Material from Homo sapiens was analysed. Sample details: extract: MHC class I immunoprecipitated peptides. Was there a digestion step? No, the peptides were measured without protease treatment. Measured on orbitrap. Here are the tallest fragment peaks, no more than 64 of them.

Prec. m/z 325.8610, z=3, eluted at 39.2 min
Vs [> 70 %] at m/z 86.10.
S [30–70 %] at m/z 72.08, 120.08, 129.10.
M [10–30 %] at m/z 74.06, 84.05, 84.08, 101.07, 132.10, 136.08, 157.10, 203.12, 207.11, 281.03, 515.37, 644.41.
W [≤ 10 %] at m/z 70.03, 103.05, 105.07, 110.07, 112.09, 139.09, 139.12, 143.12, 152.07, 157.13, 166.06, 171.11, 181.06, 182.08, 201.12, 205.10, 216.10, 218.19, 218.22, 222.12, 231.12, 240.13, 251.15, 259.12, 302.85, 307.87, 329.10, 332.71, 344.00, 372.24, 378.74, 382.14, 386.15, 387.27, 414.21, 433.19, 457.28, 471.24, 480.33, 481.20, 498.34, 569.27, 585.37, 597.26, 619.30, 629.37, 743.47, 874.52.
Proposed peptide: TMVEKRVL
Confidence: confident, 99%
Next best: none
Modified residues: none | Formula: C42H78N12O12S | Calculated monoisotopic mass: 974.5583 Da | Explained intensity: 47% | Backbone bonds with an ion: 6 of 7
Annotation: 72.08 = imm V, 74.06 = a1, 84.05 = imm E-18, 84.08 = imm K-17, 86.10 = imm L/I, 112.09 = imm R-17, 132.10 = y1, 205.10 = a2, 372.24 = y6(2+), 387.27 = y3, 498.34 = y4-17, 515.37 = y4, 644.41 = y5, 743.47 = y6, 874.52 = y7